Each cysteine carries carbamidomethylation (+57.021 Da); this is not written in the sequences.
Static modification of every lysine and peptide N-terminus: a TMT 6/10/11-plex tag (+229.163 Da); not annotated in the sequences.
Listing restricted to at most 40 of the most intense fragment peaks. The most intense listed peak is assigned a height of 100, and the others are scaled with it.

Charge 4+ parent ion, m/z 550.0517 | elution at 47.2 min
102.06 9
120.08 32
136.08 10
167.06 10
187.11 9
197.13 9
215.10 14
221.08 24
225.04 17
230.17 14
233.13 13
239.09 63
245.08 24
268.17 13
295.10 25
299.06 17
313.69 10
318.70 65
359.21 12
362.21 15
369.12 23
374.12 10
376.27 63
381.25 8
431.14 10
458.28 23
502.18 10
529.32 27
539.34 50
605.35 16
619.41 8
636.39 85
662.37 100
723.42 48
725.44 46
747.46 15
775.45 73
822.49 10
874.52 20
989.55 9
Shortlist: {"EVFGIVDEEGAVSPYK": "very strong, 99%"}
Mods: only the fixed ones | Molecular formula: C95[13C]8H159N19[15N]2O31 | Calculated mass: 2196.1720 Da | Error: +2.6 ppm | Protein match: Rho termination factor, N-terminal domain (DQK91_04380, A0A6P1ZP84) | Species: Oceanidesulfovibrio marinus | Neutral mass: 2196.178 Da | Order not fixed by the main ion series: E8-A11
Assigned peaks:
662.37 b4
636.39 y3
775.45 b5
318.70 y3++
376.27 y1
539.34 y2
723.42 y4
120.08 imm(F)
245.08 int. DE
458.28 b2
874.52 b6
605.35 b3
747.46 a5
362.21 y4++
215.10 int. VD
230.17 tag ion
359.21 b1
374.12 int. DEE
822.49 y5
136.08 imm(Y)
431.14 int. DEEG
989.55 b7
187.11 int. VS
102.06 imm(E)

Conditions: The origin of the sample is Oceanidesulfovibrio marinus. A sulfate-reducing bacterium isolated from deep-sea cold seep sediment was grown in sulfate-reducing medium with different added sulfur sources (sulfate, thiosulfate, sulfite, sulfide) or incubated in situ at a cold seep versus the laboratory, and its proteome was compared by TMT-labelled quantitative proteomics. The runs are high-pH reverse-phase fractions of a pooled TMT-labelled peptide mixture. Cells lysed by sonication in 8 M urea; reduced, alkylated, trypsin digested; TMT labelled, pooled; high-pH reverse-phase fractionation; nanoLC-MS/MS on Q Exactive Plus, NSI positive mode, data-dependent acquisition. The sample: run type: fraction series; strain: CS1; material: cells. Peptides were generated by digestion with trypsin. Which instrument and fragmentation? Q Exactive Plus and HCD.